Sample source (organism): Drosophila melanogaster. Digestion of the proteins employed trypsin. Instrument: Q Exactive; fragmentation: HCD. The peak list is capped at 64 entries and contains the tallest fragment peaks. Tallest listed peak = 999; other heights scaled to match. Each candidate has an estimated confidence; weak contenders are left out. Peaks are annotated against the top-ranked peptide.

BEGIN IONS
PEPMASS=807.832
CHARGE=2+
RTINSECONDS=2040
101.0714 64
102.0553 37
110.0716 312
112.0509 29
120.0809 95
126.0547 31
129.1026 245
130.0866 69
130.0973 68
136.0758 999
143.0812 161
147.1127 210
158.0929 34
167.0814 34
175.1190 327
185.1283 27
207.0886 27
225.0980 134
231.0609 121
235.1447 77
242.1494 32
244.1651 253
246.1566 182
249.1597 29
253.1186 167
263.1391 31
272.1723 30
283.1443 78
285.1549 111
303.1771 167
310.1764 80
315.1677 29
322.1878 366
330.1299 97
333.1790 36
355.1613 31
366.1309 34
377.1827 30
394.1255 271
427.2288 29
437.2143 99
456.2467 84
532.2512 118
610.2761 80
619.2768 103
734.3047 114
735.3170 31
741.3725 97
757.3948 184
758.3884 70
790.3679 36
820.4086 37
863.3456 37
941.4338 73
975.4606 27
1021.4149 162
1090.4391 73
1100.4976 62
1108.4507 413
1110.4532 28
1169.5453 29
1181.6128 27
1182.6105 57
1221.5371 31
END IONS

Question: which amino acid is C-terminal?
Arginine, i.e. R.

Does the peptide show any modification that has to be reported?
No, nothing to report.

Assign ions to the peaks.
y1 +R	175.1190
y2 +A	246.1566
y3 +G	303.1771
y5 +ND	532.2512
y7 +SD	734.3047
y8 +E	863.3456
y10 +GT	1021.4149
y11 +S	1108.4507
y12 +I	1221.5371
b2 +DD	231.0609
b3 +Y	394.1255
y1-NH3	158.0929
y11-H2O	1090.4391
a3	366.1309
Imm-E	102.0553
Imm-Y	136.0758

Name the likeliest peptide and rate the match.
DDYISGTESDNDGAR
Chance of being right: 0.98

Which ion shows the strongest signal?
m/z 136.0758 is Imm-Y: the immonium ion of tyrosine.

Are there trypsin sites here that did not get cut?
The peptide contains none.